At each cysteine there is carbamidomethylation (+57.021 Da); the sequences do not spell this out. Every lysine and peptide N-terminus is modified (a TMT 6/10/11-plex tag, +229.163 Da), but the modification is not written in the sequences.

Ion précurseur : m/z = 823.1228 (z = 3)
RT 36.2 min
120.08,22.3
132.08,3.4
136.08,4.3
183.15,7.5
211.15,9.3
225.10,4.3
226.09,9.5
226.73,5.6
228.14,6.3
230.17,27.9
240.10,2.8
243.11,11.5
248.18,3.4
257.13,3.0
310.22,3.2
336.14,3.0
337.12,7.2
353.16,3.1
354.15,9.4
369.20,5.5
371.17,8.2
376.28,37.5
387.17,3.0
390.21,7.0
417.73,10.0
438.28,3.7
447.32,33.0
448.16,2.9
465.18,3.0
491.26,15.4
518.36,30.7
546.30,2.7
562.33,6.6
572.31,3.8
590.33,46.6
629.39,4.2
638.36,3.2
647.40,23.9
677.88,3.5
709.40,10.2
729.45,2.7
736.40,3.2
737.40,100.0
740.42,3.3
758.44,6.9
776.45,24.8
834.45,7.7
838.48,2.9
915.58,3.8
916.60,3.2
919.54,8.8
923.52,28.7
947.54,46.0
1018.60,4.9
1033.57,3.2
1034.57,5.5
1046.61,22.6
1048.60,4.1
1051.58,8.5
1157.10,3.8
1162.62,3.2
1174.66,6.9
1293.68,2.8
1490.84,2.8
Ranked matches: {"CTVFPLVQNQQFEEAAK": 0.99}
Error: +19.6 ppm; Matched intensity: 83%; Cleavages seen: 15 of 16; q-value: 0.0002; Neutral mass: 2466.347 Da
Fragment ions: 737.40 = b4; 590.33 = b3; 947.54 = b6; 376.28 = y1; 447.32 = y2; 518.36 = y3; 923.52 = y6; 230.17 = intact tag; 776.45 = y5; 647.40 = y4; 1046.61 = b7; 120.08 = immonium F; 491.26 = b2; 243.11 = internal QN; 709.40 = a4; 211.15 = internal PL; 919.54 = a6; 1051.58 = y7; 371.17 = internal QNQ; 834.45 = b5; 183.15 = internal PL-CO; 390.21 = b1; 1174.66 = b8; 758.44 = y5-H2O; 562.33 = a3; 228.14 = internal VQ; 1018.60 = a7; 629.39 = y4-H2O; 572.31 = b3-H2O; 438.28 = internal PLVQ; 1162.62 = y8-NH3; 1033.57 = y7-H2O; 310.22 = internal PLV; 257.13 = internal QQ; 1293.68 = y9

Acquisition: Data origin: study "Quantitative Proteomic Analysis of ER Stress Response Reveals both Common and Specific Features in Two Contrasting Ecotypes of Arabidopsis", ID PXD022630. Sample species: Arabidopsis thaliana. Conditions of this sample: material: whole seedlings. The peptides come from proteins digested with trypsin. Acquisition details: instrument Q Exactive, fragmentation HCD.